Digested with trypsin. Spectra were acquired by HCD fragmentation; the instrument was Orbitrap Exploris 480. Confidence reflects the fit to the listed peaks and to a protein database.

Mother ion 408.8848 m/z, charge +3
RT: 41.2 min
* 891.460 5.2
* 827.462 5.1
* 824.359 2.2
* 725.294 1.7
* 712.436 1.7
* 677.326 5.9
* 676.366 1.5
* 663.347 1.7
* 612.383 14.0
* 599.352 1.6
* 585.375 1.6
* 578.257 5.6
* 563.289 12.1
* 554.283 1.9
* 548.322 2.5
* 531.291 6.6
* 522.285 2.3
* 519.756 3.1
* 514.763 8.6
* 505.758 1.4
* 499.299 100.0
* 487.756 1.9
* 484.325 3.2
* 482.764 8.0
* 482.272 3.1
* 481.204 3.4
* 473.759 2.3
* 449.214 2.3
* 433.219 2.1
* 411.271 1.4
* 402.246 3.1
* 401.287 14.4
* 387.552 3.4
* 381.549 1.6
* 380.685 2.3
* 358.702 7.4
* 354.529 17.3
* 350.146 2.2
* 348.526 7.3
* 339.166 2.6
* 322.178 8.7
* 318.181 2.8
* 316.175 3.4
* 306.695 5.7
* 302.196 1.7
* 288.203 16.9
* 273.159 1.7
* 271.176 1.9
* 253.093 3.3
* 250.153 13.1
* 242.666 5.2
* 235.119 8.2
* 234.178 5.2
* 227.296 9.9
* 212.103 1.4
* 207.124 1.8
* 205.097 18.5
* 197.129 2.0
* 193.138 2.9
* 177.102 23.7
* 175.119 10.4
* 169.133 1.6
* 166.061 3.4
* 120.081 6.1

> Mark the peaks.
169.133 is a2, 175.119 is y1, 197.129 is b2, 271.176 is y2-NH3, 288.203 is y2, 316.175 is b3-H2O, 339.166 is b6 2+, 350.146 is int(PHD), 387.552 is p-CH4SO 3+, 401.287 is y3, 449.214 is b4, 481.204 is int(HDLD), 482.764 is y8-CH4SO 2+, 484.325 is y4-CH4SO, 505.758 is y8-H2O 2+, 514.763 is y8 2+, 531.291 is y4-NH3, 548.322 is y4, 554.283 is y9-H2O 2+, 563.289 is y9 2+, 578.257 is int(PHDLD), 599.352 is y5-CH4SO, 663.347 is y5, 677.326 is b6, 712.436 is y6-CH4SO, 725.294 is int(PHDLDM[+15.9949]), 824.359 is b7, 827.462 is y7-CH4SO, 891.460 is y7

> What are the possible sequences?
{"VPHDLDM[+15.9949]LLR": 0.99}
Likely interfering peptide: GFIPNIR [z=2] - 205.097 is b2, 318.181 is b3, 402.246 is y3, 499.299 is y4, 612.383 is y5